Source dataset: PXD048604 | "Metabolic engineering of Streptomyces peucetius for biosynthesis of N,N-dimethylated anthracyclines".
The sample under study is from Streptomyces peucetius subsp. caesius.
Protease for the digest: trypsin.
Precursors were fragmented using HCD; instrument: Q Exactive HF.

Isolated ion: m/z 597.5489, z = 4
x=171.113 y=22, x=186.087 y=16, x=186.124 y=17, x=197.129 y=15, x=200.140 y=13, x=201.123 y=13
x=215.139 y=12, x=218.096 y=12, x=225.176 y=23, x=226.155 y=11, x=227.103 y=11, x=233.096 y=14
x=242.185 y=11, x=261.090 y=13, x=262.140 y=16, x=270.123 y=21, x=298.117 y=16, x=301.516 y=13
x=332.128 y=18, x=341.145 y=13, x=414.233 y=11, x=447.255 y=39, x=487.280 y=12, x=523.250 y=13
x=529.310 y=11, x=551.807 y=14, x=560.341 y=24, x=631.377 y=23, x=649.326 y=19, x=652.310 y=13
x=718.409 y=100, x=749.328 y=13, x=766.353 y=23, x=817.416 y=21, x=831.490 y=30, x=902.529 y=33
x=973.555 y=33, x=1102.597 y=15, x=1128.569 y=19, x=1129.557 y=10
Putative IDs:
#1 EWKPENANANMEAAISALGKDK | 0.90
Modifications: none; Elemental formula: C102H163N29O35S; Monoisotopic mass: 2386.1587 Da; Precursor error: +3.3 ppm; Explained intensity: 74%; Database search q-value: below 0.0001; Protein match: Substrate-binding domain-containing protein (OGH68_29060, A0ABY6IDM4); Organism: Streptomyces peucetius; Precursor neutral mass: 2386.166 Da
Labelled peaks: 262.140 (y2) | 447.255 (y4) | 560.341 (y5) | 631.377 (y6) | 718.409 (y7) | 831.490 (y8) | 902.529 (y9) | 301.516 (y9 3+) | 973.555 (y10) | 487.280 (y10 2+) | 1102.597 (y11) | 551.807 (y11 2+) | 1129.557 (y21 2+) | 298.117 (b2-H2O) | 652.310 (b5-H2O) | 766.353 (b6-H2O) | 171.113 (int. LG) | 186.087 (int. NA) | 186.124 (int. GK) | 201.123 (int. IS) | 226.155 (int. KP) | 227.103 (int. PE) | 233.096 (int. ME-CO) | 261.090 (int. ME) | 332.128 (int. MEA) | 341.145 (int. PEN) | 414.233 (int. LGKD)